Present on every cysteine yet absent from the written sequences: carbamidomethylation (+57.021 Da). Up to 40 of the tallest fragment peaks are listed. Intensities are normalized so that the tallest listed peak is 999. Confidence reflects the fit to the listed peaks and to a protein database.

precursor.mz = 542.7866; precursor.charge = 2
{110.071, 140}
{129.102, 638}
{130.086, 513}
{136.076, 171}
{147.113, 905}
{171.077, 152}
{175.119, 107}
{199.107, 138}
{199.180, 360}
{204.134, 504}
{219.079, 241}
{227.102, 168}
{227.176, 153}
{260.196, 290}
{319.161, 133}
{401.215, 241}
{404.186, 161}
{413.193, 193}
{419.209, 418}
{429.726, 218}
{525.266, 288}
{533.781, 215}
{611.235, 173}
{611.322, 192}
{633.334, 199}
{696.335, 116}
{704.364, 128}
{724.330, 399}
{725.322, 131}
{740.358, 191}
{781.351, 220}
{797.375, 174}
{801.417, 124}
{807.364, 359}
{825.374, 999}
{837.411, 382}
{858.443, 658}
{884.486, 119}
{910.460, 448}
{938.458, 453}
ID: RMCYLTIK (0.95)
Precursor mass error: +1.6 ppm; Cleavages seen: 4 of 7; Order not fixed by the main ion series: R1-Y4
Ion assignments: y1-H2O 129.10 | y1-NH3 130.09 | imm. Y 136.08 | y1 147.11 | y2 260.20 | b6-H2O++ 404.19 | b6++ 413.19 | precursor-H2O++ 533.78 | b4 611.24 | a5 696.34 | b5 724.33 | a6 797.38 | b6-H2O 807.36 | b6 825.37 | y7-H2O 910.46 | b7 938.46

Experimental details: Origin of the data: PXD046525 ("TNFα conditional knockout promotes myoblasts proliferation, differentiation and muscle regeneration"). The sample under study is from Mus musculus. Peptides were produced with trypsin as the protease. The measurements used Orbitrap Exploris 480 as the mass spectrometer and HCD for fragmentation.